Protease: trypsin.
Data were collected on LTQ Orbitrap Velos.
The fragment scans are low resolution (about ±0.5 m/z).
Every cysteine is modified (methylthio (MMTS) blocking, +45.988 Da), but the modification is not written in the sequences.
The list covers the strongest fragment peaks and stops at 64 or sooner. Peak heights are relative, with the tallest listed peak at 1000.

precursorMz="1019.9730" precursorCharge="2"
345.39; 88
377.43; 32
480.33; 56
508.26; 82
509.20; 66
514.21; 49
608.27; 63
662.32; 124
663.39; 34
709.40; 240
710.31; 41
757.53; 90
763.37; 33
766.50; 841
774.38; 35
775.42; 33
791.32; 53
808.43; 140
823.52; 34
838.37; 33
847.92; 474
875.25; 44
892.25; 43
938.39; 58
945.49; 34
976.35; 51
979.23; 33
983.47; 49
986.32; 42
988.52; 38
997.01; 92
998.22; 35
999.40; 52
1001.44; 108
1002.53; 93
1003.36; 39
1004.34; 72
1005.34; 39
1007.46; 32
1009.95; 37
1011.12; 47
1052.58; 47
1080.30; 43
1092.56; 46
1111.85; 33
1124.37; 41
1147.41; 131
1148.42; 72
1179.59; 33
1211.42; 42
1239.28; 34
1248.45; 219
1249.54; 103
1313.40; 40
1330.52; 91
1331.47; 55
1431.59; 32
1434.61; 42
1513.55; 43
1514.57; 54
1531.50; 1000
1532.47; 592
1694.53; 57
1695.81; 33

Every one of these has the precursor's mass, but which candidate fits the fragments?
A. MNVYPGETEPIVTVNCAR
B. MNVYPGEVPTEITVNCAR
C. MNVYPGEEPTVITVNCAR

MNVYPGETEPIVTVNCAR (A).

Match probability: 0.99
Identified fragments:
345.39  b3
480.33  a4
508.26  b4
608.27  y5
662.32  b6
663.39  b6 13C
709.40  y6
710.31  y6 13C
757.53  y14-H2O++
763.37  a7
766.50  y14++
774.38  b7-NH3
808.43  y7
847.92  y15++
875.25  b8-NH3
892.25  b8
1001.44  y9-NH3
1004.34  b9-NH3
1005.34  b9-NH3 13C
1011.12  precursor-H2O++
1147.41  y10
1148.42  y10 13C
1248.45  y11
1249.54  y11 13C
1330.52  b12
1331.47  b12 13C
1431.59  b13
1434.61  y13
1531.50  y14
1532.47  y14 13C